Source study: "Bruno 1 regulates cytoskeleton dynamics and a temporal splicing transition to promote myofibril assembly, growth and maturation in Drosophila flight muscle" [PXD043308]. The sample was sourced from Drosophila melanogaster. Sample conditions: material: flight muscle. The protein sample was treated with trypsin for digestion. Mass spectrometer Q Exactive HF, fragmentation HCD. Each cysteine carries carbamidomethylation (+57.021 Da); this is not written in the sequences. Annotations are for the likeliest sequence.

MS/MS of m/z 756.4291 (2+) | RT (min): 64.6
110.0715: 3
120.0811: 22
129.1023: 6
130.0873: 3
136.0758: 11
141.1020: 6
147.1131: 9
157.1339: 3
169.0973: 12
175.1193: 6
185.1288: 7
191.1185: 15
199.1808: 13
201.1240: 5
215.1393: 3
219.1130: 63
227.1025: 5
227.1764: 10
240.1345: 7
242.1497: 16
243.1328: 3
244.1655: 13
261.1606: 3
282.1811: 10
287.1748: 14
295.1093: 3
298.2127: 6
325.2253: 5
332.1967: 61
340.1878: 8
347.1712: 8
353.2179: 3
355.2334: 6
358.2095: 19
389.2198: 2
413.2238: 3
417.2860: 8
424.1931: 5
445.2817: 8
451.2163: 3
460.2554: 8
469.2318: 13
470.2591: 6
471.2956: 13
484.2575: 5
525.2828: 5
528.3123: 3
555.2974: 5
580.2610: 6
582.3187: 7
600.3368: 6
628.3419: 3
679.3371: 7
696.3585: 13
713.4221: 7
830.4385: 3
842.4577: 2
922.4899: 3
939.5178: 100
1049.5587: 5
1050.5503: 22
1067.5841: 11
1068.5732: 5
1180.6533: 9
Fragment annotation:
147.1131 y1
244.1655 y2
358.2095 y3
471.2956 y4
600.3368 y5
713.4221 y6
842.4577 y7
939.5178 y8
470.2591 y8^2+
1067.5841 y9
1180.6533 y10
219.1130 b2
332.1967 b3
445.2817 b4
129.1023 y1-H2O
130.0873 y1-NH3
582.3187 y5-H2O
413.2238 y7-NH3^2+
922.4899 y8-NH3
1049.5587 y9-H2O
1050.5503 y9-NH3
525.2828 y9-H2O^2+
191.1185 a2
417.2860 a4
157.1339 int AL-CO
185.1288 int AL
199.1808 int LL-CO
215.1393 int EL-CO
227.1025 int PE
227.1764 int LL
242.1497 int LQ
243.1328 int EL
298.2127 int ALL
340.1878 int PEL
355.2334 int LLQ
469.2318 int PELE
696.3585 int PELEIN
120.0811 imm. F
Sequence: FALLQPELEINPK
Match confidence: almost certain, 99%
Chemical formula: C71H114N16O20
Error: +2.7 ppm
Explained intensity: 78%
Bonds covered: 11 of 12
Residues the ladder does not order: F1-A2